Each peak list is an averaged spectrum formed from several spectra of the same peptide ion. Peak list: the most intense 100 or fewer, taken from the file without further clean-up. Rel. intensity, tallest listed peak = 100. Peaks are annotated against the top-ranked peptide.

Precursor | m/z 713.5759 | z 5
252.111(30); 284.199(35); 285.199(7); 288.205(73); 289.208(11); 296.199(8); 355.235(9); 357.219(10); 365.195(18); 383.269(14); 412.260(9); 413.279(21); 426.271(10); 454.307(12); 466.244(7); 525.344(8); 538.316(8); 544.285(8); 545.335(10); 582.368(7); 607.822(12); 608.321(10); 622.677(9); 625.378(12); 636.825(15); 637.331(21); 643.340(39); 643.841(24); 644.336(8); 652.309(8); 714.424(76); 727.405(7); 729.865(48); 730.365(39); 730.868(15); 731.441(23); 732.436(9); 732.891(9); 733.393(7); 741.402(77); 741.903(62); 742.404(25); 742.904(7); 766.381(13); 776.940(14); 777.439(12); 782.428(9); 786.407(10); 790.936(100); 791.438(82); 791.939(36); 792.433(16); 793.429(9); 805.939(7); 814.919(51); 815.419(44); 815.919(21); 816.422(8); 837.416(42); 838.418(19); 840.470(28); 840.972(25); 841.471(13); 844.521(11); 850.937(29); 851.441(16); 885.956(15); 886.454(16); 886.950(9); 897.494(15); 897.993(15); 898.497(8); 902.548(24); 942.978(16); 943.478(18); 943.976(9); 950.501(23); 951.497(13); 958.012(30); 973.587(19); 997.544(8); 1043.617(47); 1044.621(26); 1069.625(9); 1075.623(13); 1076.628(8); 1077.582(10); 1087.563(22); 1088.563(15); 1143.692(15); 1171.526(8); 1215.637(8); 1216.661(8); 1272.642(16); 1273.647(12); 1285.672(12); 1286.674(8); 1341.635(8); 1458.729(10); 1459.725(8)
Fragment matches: y2 at 288.205 | y5 at 637.331 | y6 at 766.381 | y7 at 837.416 | y8 at 950.501 | y9 at 1087.563 | y9²⁺ at 544.285 | y11 at 1272.642 | y11²⁺ at 636.825 | y12 at 1458.729 | y12²⁺ at 729.865 | y13²⁺ at 786.407 | y14²⁺ at 814.919 | y16²⁺ at 885.956 | y17²⁺ at 942.978 | b2 at 252.111 | b3 at 365.195 | b4 at 466.244 | b6 at 652.309 | b10 at 1077.582 | b11²⁺ at 607.822 | b12 at 1285.672 | b12²⁺ at 643.340 | b14²⁺ at 741.402 | b15²⁺ at 790.936 | b16²⁺ at 840.470 | b17²⁺ at 897.494 | b14-NH3²⁺ at 732.891 | b15-NH3²⁺ at 782.428 | internal-PVV at 296.199 | internal-VVVN at 412.260 | internal-IQAL at 426.271 | y2+i at 289.208 | b11²⁺+i at 608.321 | b12²⁺+i at 643.841 | b12²⁺+2i at 644.336 | y12²⁺+i at 730.365 | y12²⁺+2i at 730.868 | b14-NH3²⁺+i at 733.393 | b14²⁺+i at 741.903 | b14²⁺+2i at 742.404 | b14²⁺+3i at 742.904 | b15²⁺+i at 791.438 | b15²⁺+2i at 791.939 | b15²⁺+3i at 792.433 | y14²⁺+i at 815.419 | y14²⁺+2i at 815.919 | y14²⁺+3i at 816.422 | y7+i at 838.418 | b16²⁺+i at 840.972 | b16²⁺+2i at 841.471 | y16²⁺+i at 886.454 | y16²⁺+2i at 886.950 | b17²⁺+i at 897.993 | b17²⁺+2i at 898.497 | y17²⁺+i at 943.478 | y17²⁺+2i at 943.976 | y8+i at 951.497 | y9+i at 1088.563 | y11+i at 1273.647 | b12+i at 1286.674 | y12+i at 1459.725
First choice: NHLTGEIQALHAPVVVNAAGIWGQHIAEYADLR [99%]
Intensity explained: 70% | Order not fixed by the main ion series: N1-H2, G5-E6, I7-L10, P13-V14, G23-Q24, Y29-D31, L32-R33

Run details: Sample species: Escherichia coli. Precursor fragmentation: HCD.